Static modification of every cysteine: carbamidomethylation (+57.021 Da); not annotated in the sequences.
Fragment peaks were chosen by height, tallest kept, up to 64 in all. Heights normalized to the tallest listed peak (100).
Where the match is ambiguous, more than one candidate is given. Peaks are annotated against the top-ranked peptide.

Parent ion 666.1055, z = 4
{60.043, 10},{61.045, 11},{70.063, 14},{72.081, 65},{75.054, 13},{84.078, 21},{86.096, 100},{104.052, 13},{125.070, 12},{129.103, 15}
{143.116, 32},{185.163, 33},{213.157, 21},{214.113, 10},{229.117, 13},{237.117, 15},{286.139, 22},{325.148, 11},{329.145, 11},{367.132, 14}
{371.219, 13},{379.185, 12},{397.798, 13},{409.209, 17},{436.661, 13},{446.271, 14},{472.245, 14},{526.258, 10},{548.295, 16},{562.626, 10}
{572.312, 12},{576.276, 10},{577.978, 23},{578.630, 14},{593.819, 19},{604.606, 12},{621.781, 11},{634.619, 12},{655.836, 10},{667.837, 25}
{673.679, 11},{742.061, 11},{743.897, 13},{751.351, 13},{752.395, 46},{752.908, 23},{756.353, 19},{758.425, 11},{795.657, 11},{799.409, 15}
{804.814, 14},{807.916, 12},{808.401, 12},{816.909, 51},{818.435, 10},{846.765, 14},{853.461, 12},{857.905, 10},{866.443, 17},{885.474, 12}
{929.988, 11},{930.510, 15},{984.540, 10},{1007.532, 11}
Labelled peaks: y5 at 548.30 | y8 +HSI at 885.47 | y9 +V at 984.54 | y11^2 +TT at 593.82 | y14^2 +GLM(+15.99) at 752.40 | y15^2 +E at 816.91 | y16^2 +V at 866.44 | y16^3 at 577.98 | b2 +VI at 213.16 | b7^2 at 409.21 | b8 +I at 930.51 | y1-H2O at 129.10 | y15-H2O^2 at 807.92 | y15-NH3^2 at 808.40 | b7-H2O at 799.41 | a2 at 185.16 | int VE at 229.12 | int VEG at 286.14 | S immonium at 60.04 | V immonium at 72.08 | L/I immonium at 86.10 | M immonium at 104.05
Peptide candidates: {"VINDK(+43.01)FGIVEGLM(+15.99)TTVHSITATQK": "less likely"}

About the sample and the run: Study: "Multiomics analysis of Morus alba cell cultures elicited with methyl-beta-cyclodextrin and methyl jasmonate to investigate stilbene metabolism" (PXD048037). Derived from Morus alba. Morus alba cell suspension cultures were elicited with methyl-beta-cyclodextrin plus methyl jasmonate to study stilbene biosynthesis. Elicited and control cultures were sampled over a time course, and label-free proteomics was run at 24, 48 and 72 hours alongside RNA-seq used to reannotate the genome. Lyophilized cells washed, phenol protein extraction, methanol/ammonium acetate precipitation, trypsin digestion, C18 cleanup; Agilent 1290 UHPLC with AdvanceBio Peptide mapping column, 3-40% ACN gradient, 6550 iFunnel Q-TOF, Auto MS/MS top 20, label-free. The peptides come from proteins digested with trypsin. Instrument: 6550 iFunnel Q-TOF LC/MS, CID.